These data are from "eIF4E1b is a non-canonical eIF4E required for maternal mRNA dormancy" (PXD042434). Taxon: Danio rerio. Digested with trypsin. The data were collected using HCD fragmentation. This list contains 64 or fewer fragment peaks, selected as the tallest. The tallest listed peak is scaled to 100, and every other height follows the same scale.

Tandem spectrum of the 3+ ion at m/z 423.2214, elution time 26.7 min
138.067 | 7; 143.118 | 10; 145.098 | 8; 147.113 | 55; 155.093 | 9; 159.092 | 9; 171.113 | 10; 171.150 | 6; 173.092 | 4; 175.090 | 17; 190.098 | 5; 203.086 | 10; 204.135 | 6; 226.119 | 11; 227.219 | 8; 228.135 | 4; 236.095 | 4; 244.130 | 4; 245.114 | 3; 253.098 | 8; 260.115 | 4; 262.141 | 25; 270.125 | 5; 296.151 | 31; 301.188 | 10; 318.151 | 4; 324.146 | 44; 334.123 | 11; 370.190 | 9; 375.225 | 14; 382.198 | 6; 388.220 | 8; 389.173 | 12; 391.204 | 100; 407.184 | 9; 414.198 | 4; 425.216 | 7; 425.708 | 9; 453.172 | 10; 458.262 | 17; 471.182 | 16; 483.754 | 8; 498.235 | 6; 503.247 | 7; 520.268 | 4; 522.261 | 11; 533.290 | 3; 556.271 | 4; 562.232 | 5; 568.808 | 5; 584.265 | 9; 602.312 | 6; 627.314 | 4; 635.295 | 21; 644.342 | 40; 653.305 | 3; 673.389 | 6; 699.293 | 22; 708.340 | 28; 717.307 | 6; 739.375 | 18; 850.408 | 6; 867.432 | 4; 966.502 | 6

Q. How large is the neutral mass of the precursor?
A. Applying (m/z − 1.00728) × 3 yields 1266.642 Da.

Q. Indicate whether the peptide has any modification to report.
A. None.

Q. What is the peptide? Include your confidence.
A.
- MAVVQHVDSPGK: very high, 99%

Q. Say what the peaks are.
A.
  147.113 y1
  204.135 y2
  301.188 y3
  388.220 y4
  503.247 y5
  602.312 y6
  739.375 y7
  370.190 y7++
  867.432 y8
  966.502 y9
  483.754 y9++
  533.290 y10++
  568.808 y11++
  203.086 b2
  850.408 y8-NH3
  425.216 y8-H2O++
  425.708 y8-NH3++
  175.090 a2

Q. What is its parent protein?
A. Tudor domain-containing 6 (tdrd6, F1R237), residues 481 to 492 (shared; other genes: 1).

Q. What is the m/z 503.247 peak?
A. m/z 503.247 is labelled y5, which refers to the last 5 residues (DSPGK), charge 1+.

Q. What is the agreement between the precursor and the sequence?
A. Error +2.6 ppm vs. calculated m/z 423.2203.

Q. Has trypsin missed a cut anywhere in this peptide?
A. No missed sites.